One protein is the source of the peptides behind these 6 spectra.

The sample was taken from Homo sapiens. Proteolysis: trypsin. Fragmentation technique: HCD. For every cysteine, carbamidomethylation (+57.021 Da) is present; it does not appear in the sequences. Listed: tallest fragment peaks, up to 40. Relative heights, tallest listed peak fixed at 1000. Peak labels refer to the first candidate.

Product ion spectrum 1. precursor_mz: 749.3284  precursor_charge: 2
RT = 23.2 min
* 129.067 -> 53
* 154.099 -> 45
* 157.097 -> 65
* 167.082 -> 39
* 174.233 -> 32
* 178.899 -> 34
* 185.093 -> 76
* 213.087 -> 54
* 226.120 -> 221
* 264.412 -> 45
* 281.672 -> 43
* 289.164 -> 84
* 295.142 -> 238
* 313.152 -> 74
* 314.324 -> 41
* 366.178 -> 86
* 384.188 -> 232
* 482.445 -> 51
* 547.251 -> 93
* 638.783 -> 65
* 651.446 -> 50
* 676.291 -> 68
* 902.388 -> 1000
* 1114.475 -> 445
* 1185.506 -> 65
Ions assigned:
289.164,y2 +NR
547.251,y4 +EE
676.291,y5 +E
902.388,y7 +PE
1114.475,y9 +PD
1185.506,y10 +A
185.093,b2 +SP
313.152,b3 +Q
384.188,b4 +A
167.082,b2-H2O
295.142,b3-H2O
366.178,b4-H2O
157.097,a2
213.087,internal PD
226.120,internal PQ
Potential peptides: {"SPQAPDPEEEENR": 0.99}

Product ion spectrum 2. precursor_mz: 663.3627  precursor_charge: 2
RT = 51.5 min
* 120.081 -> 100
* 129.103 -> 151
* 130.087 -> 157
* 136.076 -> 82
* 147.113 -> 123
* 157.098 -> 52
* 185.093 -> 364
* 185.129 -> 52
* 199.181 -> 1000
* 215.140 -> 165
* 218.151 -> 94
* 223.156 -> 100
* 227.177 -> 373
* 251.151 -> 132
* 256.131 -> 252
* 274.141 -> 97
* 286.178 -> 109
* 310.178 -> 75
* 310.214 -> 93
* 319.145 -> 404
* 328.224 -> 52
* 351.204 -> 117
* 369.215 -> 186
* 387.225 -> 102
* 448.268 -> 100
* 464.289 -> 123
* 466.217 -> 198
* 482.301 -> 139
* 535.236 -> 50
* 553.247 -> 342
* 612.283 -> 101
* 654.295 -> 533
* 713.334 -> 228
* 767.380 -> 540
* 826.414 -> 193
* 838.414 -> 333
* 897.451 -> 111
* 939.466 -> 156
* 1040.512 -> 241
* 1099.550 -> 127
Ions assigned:
147.113,y1 +K
218.151,y2 +A
612.283,y5 +SFC
713.334,y6 +T
826.414,y7 +L
897.451,y8 +A
1099.550,y10 +TT
227.177,b2 +LL
328.224,b3 +T
129.103,y1-H2O
130.087,y1-NH3
310.214,b3-H2O
482.301,b5-H2O
199.181,a2
256.131,internal TTA-H2O
274.141,internal TTA
286.178,internal TAL
387.225,internal LTTA
120.081,immonium F
Potential peptides: {"LLTTALTSFCAK": 0.99}

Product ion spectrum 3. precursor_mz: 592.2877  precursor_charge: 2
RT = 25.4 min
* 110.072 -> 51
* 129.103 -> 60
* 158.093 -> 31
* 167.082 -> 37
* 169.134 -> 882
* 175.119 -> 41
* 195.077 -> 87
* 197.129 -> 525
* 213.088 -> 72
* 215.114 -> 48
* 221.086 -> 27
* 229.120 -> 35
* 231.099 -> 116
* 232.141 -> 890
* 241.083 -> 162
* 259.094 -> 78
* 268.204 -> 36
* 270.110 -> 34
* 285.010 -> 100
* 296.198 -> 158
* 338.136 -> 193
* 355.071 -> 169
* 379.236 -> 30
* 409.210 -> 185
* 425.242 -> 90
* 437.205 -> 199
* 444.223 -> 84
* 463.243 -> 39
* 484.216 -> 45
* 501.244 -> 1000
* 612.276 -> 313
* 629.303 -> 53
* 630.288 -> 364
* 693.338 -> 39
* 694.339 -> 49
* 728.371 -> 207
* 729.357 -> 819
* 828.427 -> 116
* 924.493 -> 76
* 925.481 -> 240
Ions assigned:
175.119,y1 +R
232.141,y2 +G
444.223,y4 +PD
501.244,y5 +G
630.288,y6 +Q[+0.9840]
729.357,y7 +V
828.427,y8 +V
925.481,y9 +P
463.243,y9++
259.094,b2 +EE
158.093,y1-NH3
215.114,y2-NH3
484.216,y5-NH3
612.276,y6-H2O
241.083,b2-H2O
338.136,b3-H2O
437.205,b4-H2O
231.099,a2
169.134,internal PV-CO
197.129,internal PV
213.088,internal PD
229.120,internal VQ[+0.9840]
270.110,internal GPD
296.198,internal PVV
425.242,internal EPVV
Potential peptides: {"EEPVVQ[+0.9840]GPDGR": 0.99}

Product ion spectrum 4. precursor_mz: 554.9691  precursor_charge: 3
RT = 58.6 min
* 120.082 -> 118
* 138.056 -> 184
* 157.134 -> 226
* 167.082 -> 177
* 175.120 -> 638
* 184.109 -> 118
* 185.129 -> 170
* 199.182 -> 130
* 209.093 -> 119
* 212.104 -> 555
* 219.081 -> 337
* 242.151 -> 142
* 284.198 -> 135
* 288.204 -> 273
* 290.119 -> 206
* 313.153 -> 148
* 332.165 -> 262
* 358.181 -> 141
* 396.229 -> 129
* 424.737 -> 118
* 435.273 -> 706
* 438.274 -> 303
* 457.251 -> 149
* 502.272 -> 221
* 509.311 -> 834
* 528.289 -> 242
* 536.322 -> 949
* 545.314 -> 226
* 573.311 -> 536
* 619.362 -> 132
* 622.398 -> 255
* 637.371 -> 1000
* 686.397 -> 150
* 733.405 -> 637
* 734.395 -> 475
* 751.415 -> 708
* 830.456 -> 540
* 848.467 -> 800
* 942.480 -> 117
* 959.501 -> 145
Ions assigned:
175.120,y1 +R
288.204,y2 +L
435.273,y3 +F
536.322,y4 +T
637.371,y5 +T
751.415,y6 +N
848.467,y7 +P
424.737,y7++
284.198,b3 +LGL
502.272,b5 +AM[+15.9949]
573.311,b6 +A
686.397,b7 +L
619.362,y5-H2O
733.405,y6-H2O
830.456,y7-H2O
959.501,y8-H2O
438.274,b5-CH4SO
509.311,b6-CH4SO
622.398,b7-CH4SO
545.314,a6
157.134,internal LA-CO
184.109,internal PN-CO
185.129,internal LA
212.104,internal PN
219.081,internal AM[+15.9949]
242.151,internal GLA
290.119,internal AM[+15.9949]A
313.153,internal PNT
332.165,internal LAM[+15.9949]
120.082,immonium F
Potential peptides: {"LGLAM[+15.9949]ALEPNTTFLR": 0.99}

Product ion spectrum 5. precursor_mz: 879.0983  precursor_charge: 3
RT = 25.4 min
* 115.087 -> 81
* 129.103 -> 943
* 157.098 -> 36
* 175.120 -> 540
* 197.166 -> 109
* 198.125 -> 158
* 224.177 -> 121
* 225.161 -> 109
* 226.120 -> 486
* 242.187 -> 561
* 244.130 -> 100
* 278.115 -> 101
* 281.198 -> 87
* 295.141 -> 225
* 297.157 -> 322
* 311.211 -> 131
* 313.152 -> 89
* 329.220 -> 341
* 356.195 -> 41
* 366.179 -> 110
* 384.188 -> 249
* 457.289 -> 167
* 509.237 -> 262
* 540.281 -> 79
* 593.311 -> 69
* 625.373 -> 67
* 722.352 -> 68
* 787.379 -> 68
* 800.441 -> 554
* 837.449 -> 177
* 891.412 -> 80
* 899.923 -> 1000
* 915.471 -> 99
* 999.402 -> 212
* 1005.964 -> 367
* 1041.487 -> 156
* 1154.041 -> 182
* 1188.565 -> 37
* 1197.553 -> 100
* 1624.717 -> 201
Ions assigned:
175.120,y1 +R
457.289,y4 +PGK
800.441,y7 +SQQ
915.471,y8 +D
593.311,y10++ +NR
722.352,y12++ +EE
899.923,y15++ +PEE
1005.964,y17++ +PD
1041.487,y18++ +A
1154.041,y20++ +PQ
1197.553,y21++ +S
242.187,b2 +LK
329.220,b3 +S
625.373,b6 +PQA
837.449,b8 +PD
891.412,y15-NH3++
224.177,b2-H2O
225.161,b2-NH3
311.211,b3-H2O
198.125,internal PQ-CO
226.120,internal PQ
295.141,internal SPQ-H2O
297.157,internal PQA
313.152,internal SPQ
384.188,internal SPQA
509.237,internal PQAPD
Potential peptides: {"LKSPQAPDPEEEENRDSQQPGKR": 0.99}

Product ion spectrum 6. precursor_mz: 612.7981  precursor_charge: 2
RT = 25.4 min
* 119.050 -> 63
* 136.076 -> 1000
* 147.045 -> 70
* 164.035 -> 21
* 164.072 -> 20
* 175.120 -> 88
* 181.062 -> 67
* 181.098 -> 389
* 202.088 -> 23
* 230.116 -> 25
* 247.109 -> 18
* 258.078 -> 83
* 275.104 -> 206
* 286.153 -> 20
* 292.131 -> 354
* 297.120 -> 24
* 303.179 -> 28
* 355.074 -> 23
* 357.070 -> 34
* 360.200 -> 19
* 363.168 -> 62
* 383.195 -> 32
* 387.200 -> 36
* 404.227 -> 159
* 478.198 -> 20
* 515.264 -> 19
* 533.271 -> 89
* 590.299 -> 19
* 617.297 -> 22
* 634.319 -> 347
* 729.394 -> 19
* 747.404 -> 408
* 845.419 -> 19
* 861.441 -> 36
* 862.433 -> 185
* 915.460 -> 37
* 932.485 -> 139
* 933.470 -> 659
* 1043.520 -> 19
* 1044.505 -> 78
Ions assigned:
175.120,y1 +R
303.179,y2 +Q
404.227,y3 +T
533.271,y4 +E
634.319,y5 +T
747.404,y6 +I
862.433,y7 +N[+0.9840]
933.470,y8 +A
292.131,b2 +YQ
363.168,b3 +A
478.198,b4 +N[+0.9840]
286.153,y2-NH3
387.200,y3-NH3
515.264,y4-H2O
617.297,y5-NH3
729.394,y6-H2O
915.460,y8-H2O
1043.520,y9-H2O
1044.505,y9-NH3
275.104,b2-NH3
230.116,internal TQ
136.076,immonium Y
Potential peptides: {"YQAN[+0.9840]ITETQR": 0.99}

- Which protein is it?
  Fanconi anemia group E protein (FANCE, Q9HB96).

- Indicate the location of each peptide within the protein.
  EEPVVQGPDGR (70-80), LKSPQAPDPEEEENRDSQQPGKR (178-200), SPQAPDPEEEENR (180-192), LLTTALTSFCAK (382-393), YQANITETQR (500-509), LGLAMALEPNTTFLR (510-524).

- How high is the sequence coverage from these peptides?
  13% (71 of 536 residues).